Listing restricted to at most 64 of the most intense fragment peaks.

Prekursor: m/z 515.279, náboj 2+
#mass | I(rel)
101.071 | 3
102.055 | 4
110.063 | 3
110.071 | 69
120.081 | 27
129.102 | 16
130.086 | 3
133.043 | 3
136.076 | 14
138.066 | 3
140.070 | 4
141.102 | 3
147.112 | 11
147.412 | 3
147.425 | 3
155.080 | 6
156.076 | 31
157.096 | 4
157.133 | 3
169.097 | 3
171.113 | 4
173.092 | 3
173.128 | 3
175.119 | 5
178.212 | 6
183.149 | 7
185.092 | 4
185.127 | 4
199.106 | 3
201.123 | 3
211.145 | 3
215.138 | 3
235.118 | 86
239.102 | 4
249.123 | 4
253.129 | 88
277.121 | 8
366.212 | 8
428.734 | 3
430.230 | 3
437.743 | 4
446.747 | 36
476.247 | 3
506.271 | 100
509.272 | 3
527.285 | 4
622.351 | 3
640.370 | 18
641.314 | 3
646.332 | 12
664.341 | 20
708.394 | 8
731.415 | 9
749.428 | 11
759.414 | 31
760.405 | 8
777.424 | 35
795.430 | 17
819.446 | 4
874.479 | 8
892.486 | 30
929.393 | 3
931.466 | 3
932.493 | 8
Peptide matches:
#1 HPSTLQLPH: 99%
Modifications: none
Monoisotopic mass: 1028.5403 Da
Intensity explained: 78%
Bonds covered: 6 of 8
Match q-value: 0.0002
Cleavage: one end was not made by the enzyme
Annotated peaks: 506.271: parent-H2O(2+), 253.129: y2, 235.118: b2, 110.071: Imm-H, 446.747: y8(2+), 777.424: b7, 156.076: y1, 759.414: b7-H2O, 892.486: y8, 664.341: b6, 640.370: internal PSTLQL, 795.430: y7, 646.332: b6-H2O, 749.428: a7, 366.212: y3, 760.405: b7-NH3, 874.479: b8, 708.394: y6, 183.149: internal LP-CO, 157.096: internal PS-CO, 185.092: internal PS, 437.743: b8(2+), 527.285: internal PSTLQ, 101.071: Imm-Q, 430.230: internal STLQ, 428.734: b8-H2O(2+), 211.145: internal LP, 215.138: internal TL, 138.066: y1-H2O

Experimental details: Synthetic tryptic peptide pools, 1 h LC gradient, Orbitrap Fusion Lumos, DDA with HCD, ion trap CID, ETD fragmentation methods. The sample: run type: standard; material: synthetic tryptic peptide pool. For these spectra the fragmentation method was HCD. The peptides are synthetic standards.